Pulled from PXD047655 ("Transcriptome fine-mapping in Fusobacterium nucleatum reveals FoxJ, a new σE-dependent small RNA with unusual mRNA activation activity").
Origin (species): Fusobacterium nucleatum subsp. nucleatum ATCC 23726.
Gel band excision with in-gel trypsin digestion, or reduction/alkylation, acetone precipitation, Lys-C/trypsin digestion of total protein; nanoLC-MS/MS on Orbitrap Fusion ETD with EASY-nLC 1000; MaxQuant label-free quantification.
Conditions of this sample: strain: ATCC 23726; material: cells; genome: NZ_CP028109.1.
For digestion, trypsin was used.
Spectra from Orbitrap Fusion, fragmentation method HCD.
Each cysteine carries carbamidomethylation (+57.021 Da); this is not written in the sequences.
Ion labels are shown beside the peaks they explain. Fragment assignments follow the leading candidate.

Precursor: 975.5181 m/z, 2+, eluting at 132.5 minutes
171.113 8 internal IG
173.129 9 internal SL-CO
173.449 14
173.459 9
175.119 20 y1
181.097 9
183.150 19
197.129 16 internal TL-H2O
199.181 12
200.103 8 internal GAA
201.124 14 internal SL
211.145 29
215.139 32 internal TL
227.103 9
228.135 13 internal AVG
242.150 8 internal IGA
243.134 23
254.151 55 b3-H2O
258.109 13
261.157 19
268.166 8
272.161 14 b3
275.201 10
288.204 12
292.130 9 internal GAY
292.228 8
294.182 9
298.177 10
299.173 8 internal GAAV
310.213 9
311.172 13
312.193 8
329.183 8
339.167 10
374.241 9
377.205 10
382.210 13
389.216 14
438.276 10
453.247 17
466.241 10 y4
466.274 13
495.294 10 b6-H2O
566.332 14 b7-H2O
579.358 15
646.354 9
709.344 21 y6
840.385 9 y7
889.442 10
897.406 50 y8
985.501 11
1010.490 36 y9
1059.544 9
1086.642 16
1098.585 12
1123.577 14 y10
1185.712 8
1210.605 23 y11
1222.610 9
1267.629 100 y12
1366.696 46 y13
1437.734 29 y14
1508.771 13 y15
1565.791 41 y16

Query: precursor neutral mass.
Multiplying (m/z − 1.00728) by 2 gives a neutral mass of 1949.022 Da.

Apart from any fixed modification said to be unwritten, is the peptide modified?
Negative.

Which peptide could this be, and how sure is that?
GTLIGAAVGSLLGMGWGAYR
Probability: 99%

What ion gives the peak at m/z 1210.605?
m/z 1210.605 corresponds to y11, i.e. the last 11 residues (SLLGMGWGAYR), charge 1+.

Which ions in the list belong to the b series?
b3.

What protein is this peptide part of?
OmpA family protein (pdsO, D5REW7), residues 50 to 69.